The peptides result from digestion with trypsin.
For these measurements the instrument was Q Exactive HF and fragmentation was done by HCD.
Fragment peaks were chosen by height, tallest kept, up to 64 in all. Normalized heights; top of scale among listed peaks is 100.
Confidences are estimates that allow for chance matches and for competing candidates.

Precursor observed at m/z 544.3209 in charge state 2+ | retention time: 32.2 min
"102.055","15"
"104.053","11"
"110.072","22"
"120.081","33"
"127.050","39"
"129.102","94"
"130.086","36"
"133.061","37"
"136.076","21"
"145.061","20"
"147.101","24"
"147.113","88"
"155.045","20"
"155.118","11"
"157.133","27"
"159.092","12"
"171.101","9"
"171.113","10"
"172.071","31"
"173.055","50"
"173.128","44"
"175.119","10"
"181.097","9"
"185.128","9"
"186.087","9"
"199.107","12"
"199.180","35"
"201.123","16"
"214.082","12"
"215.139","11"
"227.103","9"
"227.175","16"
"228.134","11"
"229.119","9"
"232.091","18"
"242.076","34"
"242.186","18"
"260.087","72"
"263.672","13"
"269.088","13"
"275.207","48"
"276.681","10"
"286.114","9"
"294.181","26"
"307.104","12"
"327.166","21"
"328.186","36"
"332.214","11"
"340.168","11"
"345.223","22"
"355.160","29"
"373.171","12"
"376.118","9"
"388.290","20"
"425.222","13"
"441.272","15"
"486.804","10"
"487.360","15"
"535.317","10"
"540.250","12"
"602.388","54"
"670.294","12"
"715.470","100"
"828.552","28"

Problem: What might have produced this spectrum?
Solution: DGSIIDVIKK [0.99]

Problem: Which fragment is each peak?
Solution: 715.470 = y6, 129.102 = y1-H2O, 147.113 = y1, 260.087 = b3, 602.388 = y5, 173.055 = b2, 275.207 = y2, 173.128 = SI-CO internal, 328.186 = IDV internal, 130.086 = y1-NH3, 199.180 = II-CO internal, 242.076 = b3-H2O, 355.160 = b4-H2O, 828.552 = y7, 145.061 = a2, 388.290 = y3, 155.045 = b2-H2O, 232.091 = a3, 242.186 = IK internal, 201.123 = SI internal, 227.175 = II internal, 441.272 = IIDV internal, 487.360 = y4, 373.171 = b4, 535.317 = precursor-H2O++, 486.804 = y9++, 229.119 = ID internal

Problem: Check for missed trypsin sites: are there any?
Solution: Missed cleavage count: 1; located after K9.

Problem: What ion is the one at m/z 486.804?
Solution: The annotation at m/z 486.804 is y9++, which stands for the last 9 residues (GSIIDVIKK), charge 2+.